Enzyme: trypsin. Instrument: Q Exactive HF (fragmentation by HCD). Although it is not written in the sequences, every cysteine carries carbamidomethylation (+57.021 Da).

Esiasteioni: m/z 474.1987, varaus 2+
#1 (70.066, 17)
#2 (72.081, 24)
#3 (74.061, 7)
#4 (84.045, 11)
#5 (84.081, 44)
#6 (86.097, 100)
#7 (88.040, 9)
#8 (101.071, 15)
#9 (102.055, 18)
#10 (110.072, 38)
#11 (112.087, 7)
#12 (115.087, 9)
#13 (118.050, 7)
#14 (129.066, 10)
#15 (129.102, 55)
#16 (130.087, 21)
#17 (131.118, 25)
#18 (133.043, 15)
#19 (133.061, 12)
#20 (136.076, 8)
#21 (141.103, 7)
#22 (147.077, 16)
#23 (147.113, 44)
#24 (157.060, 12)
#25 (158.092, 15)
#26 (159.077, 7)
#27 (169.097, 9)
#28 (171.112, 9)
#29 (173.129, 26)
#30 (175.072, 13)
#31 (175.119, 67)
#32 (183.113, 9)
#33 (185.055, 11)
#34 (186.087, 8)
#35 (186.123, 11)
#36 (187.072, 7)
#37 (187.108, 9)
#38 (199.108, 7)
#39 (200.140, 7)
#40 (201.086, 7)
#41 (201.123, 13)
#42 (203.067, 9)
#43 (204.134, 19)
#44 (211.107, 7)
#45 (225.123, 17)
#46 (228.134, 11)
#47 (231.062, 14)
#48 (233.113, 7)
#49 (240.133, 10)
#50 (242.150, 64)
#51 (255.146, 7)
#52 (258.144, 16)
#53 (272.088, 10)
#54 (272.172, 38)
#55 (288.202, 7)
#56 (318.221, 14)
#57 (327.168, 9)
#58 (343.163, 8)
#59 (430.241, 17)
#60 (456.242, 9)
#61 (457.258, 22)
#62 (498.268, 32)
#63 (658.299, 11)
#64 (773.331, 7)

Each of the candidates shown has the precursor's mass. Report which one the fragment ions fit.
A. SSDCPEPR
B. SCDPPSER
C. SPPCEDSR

Candidate A: SSDCPEPR.

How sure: secure, 99%
Annotation: 175.12 is y1+, 272.17 is y2+, 498.27 is y4+, 658.30 is y5+, 773.33 is y6+, 175.07 is b2+, 158.09 is y1-NH3+, 255.15 is y2-NH3+, 157.06 is b2-H2O+, 272.09 is b3-H2O+, 147.08 is a2+, 70.07 is immonium P, 84.05 is immonium E-H2O, 88.04 is immonium D, 102.06 is immonium E, 112.09 is immonium R-NH3, 133.04 is immonium C(cam)